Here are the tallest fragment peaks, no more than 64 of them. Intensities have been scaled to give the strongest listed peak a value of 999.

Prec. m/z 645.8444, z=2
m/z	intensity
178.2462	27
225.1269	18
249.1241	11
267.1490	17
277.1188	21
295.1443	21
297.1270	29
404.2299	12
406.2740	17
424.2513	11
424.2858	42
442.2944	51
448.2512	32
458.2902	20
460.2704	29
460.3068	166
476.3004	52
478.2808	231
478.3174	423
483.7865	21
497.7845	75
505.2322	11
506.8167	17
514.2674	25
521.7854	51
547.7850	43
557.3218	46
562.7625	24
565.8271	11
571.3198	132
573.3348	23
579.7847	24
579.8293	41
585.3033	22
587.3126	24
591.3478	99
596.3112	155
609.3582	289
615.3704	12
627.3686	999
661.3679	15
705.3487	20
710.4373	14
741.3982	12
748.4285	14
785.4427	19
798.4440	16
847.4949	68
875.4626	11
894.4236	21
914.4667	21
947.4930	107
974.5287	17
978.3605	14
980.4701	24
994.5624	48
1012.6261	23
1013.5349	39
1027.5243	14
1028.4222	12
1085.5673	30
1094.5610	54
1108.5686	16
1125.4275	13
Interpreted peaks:
596.3112: y9²⁺
571.3198: b9²⁺
947.4930: y7
497.7845: b8²⁺
847.4949: b7
1094.5610: y8
994.5624: b8
547.7850: y8²⁺
297.1270: y2
710.4373: b6
424.2513: b7²⁺
Assignment: VPFPRLHFFM (high)
PTMs: none
Formula: C65H91N15O11S
Calculated monoisotopic mass: 1289.6743 Da
Matched intensity: 18%
Bond coverage: 7 of 9
Order taken from the database: P4-L6
Probably mixed in: FEVESLFQKY, charge 2, m/z 645.32; its peaks: b2 277.1188, b4 505.2322, y4 585.3033, b6 705.3487, y7 914.4667, b8 980.4701, y8 1013.5349, b9 1108.5686

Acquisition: The sample material stems from Homo sapiens. Conditions of this sample: material: CD34-enriched hematopoietic progenitor cells from mobilized blood; clinical group: benign (no hematological malignancy); extract: HLA class I peptides (W6/32 immunoaffinity); method: nano-LC-MS/MS, Orbitrap Fusion Lumos, CID, positive. Prep note: protease digestion skipped. Ions fragmented via CID.